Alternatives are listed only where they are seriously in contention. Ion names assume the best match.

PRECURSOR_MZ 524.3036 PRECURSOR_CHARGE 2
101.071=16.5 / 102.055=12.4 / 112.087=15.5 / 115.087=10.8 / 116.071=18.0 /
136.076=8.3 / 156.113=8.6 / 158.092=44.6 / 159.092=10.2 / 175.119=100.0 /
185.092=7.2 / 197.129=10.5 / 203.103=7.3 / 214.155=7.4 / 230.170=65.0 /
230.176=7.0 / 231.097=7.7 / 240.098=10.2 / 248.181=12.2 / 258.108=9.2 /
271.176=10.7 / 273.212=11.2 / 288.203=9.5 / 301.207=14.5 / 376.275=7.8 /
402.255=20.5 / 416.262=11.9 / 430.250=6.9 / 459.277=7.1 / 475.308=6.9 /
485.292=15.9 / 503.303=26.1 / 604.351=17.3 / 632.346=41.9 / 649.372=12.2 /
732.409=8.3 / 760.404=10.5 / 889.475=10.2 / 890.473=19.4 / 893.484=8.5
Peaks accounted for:
immonium Q	101.071
immonium E	102.055
immonium R-17	112.087
y1-17	158.092
y1	175.119
int(TT-18)	185.092
int(TT)	203.103
cleaved tag	230.170
int(TE)	231.097
int(EQ-18)	240.098
int(EQ)	258.108
y2-17	271.176
a1	273.212
y2	288.203
b1	301.207
b2	402.255
y3	416.262
a3	475.308
b3-18	485.292
b3	503.303
a4	604.351
b4	632.346
a5	732.409
b5	760.404
Possible peptides:
* (tmt)-ATTEQLR - 0.99
Precursor error: +0.3 ppm | Bond coverage: 6 of 6 | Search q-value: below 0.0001 | Taxon: Drosophila melanogaster | Neutral mass: 1046.593 Da

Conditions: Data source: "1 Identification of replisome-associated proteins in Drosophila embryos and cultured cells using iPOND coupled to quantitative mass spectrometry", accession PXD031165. Organism(s): Drosophila melanogaster. iPOND (isolation of proteins on nascent DNA) coupled to TMT quantitative proteomics was used to identify replication fork-associated proteins in post-MZT Drosophila embryos and cultured S2 cells. EdU pulse-labelled samples were compared with thymidine chase controls across biological replicates multiplexed in one TMT experiment per system. Sample conditions: material: whole embryos; time: 3-5 h after egg laying (post-MZT); extract: iPOND streptavidin pull-down of EdU-labelled nascent chromatin; multiplexed conditions: EdU pulse and thymidine chase replicates. Digestion was done with trypsin. Acquired with HCD fragmentation.